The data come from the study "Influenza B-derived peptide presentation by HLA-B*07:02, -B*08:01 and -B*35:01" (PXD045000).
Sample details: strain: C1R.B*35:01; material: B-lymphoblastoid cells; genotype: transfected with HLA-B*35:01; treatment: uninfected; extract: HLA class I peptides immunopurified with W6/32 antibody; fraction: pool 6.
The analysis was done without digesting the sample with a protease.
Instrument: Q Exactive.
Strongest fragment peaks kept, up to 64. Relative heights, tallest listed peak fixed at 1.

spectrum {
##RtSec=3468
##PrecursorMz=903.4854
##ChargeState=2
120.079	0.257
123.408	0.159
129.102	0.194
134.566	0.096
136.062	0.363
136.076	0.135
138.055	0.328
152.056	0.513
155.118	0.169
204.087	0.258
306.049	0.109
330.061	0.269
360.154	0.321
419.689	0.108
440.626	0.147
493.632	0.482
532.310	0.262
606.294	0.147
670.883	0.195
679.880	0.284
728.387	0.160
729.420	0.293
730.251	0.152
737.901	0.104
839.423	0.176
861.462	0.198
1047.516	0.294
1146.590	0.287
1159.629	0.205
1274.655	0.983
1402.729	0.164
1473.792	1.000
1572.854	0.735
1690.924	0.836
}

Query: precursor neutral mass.
Result 1804.956 Da; calc: (m/z − 1.00728) × 2.

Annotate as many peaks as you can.
imm F = 120.079, b3 = 360.154, y5 = 532.310, b5 = 606.294, b13-H2O(2+) = 728.387, b7 = 861.462, b9 = 1047.516, b10 = 1146.590, b11 = 1274.655, b12 = 1402.729, b13 = 1473.792, b14 = 1572.854, y15 = 1690.924

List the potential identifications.
DPFFVVRGEVQKAVNT [almost certain]

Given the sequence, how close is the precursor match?
By calculation the m/z is 903.4809, which means an error of +5.0 ppm.

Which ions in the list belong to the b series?
b3, b5, b7, b9, b10, b11, b12, b13 and b14.